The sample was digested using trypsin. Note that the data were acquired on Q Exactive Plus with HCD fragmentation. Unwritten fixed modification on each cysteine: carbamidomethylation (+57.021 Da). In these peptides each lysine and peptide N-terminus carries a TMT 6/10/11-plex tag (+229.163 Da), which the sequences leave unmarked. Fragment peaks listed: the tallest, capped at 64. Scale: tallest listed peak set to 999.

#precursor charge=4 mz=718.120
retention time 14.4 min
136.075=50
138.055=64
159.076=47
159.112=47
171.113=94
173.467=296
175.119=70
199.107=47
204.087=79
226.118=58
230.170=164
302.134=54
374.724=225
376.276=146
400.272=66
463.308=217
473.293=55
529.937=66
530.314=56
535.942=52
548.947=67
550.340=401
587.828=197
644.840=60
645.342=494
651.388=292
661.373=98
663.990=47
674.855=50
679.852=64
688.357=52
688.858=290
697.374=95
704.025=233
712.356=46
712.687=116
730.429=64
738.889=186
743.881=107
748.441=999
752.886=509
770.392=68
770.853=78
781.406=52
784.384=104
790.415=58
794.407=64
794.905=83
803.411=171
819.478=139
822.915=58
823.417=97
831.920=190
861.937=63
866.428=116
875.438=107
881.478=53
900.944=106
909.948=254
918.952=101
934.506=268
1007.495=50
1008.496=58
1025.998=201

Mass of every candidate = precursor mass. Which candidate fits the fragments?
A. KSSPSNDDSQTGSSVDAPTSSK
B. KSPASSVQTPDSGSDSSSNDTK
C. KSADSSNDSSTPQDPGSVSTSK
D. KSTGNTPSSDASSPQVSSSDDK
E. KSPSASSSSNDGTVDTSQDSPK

Result: A, KSSPSNDDSQTGSSVDAPTSSK. Ion types: b and y; matched: 19 for A, 1 for B, 3 for C, 1 for D and 1 for E.

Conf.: 0.99
Fragment assignments: y5 748.441; b10++ 752.886; b8++ 645.342; y3 550.340; y4 651.388; b9++ 688.858; y7 934.506; b14-H2O++ 909.948; y5++ 374.724; y2 463.308; b16++ 1025.998; b7++ 587.828; b12++ 831.920; b11++ 803.411; whole tag 230.170; y1 376.276; y6 819.478; b13-H2O++ 866.428; b10-H2O++ 743.881; b13++ 875.438; b14++ 918.952; b12-H2O++ iso1 823.417; PT-CO internal 171.113; b11-NH3++ 794.905; y5-H2O 730.429; b9-H2O++ 679.852; b11-H2O++ 794.407; b12-H2O++ 822.915; b6++ 530.314; b5++ 473.293; SVD internal 302.134; PT internal 199.107; TG internal 159.076